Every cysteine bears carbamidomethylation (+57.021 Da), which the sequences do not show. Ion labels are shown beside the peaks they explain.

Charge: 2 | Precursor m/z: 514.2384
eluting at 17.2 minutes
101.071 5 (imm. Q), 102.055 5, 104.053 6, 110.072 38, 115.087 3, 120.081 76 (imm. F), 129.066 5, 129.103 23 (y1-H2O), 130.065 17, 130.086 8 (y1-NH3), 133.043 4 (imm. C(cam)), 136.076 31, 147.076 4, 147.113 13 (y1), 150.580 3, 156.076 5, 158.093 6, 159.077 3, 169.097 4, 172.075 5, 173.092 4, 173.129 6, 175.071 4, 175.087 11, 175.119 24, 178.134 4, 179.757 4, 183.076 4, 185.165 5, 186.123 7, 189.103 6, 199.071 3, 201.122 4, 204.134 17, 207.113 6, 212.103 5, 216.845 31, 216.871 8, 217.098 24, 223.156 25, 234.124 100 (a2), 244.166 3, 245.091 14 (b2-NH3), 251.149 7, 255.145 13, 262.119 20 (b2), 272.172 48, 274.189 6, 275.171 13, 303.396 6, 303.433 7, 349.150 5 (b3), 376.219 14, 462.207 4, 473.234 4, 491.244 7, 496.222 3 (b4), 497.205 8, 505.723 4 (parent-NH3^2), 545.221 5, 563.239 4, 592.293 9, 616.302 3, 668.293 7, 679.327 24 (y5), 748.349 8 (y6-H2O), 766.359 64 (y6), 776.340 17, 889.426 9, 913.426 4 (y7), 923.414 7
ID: NFSFQPCK (0.95)
Monoisotopic mass: 1026.4593 Da | Intensity explained: 41% | Bond coverage: 5 of 7 | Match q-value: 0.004 | Observed mass: 1026.462 Da | Order not fixed by the main ion series: Q5-C7

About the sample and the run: Species listed for the study: Homo sapiens and Mus musculus. The peptides result from digestion with trypsin. The data were collected using HCD fragmentation.